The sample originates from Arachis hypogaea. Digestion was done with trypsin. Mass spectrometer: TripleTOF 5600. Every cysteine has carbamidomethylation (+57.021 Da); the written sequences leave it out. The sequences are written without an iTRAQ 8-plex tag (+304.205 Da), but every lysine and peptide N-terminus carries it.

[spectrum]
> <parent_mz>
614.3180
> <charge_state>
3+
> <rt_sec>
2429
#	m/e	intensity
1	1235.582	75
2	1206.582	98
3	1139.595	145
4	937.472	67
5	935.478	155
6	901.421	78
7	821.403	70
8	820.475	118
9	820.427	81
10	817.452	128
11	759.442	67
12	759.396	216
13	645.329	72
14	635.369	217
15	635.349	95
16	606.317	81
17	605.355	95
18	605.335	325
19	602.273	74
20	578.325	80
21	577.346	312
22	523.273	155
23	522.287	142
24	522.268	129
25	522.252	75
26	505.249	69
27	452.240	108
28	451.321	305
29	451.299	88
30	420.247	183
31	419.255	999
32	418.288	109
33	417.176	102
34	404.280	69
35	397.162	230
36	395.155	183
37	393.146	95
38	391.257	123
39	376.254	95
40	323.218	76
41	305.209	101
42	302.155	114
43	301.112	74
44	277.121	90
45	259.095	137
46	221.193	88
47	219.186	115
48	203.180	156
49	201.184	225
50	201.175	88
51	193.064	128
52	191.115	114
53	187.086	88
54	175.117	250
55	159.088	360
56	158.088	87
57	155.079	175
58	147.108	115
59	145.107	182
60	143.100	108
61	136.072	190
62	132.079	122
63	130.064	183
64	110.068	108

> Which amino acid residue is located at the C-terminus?
Arginine, R.

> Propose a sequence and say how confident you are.
NWPGFDNALAFER (firm)

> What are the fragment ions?
175.117	y1
301.112	int. DNA
391.257	a1
417.176	int. PGFD
419.255	b1
522.268	y4
577.346	a2
605.335	b2
635.349	y5
759.396	b4
820.427	y7
1206.582	b8

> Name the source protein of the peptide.
XS domain-containing protein (Ahy_A03g011363, A0A445DQL1), residues 179 to 191.